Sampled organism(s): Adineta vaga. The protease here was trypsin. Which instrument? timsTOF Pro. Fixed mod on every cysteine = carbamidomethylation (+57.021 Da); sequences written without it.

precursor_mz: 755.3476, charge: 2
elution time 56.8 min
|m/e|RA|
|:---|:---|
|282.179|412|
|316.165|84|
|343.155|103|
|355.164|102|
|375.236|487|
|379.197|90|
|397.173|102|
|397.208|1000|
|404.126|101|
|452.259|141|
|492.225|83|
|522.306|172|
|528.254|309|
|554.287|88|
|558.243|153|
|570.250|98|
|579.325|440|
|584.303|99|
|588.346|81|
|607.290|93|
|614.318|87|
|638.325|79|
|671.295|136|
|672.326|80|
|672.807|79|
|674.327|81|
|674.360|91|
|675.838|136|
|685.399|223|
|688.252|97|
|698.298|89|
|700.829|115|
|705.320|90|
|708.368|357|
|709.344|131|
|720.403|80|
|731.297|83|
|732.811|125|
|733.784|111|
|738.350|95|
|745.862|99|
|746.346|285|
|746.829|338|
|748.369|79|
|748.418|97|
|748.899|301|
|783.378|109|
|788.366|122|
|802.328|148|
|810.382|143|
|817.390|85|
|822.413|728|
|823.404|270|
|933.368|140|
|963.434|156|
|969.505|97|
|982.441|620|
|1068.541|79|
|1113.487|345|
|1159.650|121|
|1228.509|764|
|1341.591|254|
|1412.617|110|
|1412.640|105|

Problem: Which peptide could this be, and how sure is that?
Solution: {"PAIDMCNEGFSIR": 0.99}

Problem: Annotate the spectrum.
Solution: 282.179 b(3), 375.236 y(3), 379.197 b(4)-H2O, 397.208 b(4), 404.126 int. CNE, 522.306 y(4), 528.254 b(5), 579.325 y(5), 671.295 y(11)++, 698.298 y(12)-NH3++, 708.368 y(6), 746.346 precursor-H2O++, 746.829 precursor-NH3++, 802.328 b(7), 822.413 y(7), 982.441 y(8), 1113.487 y(9), 1228.509 y(10), 1341.591 y(11), 1412.640 y(12)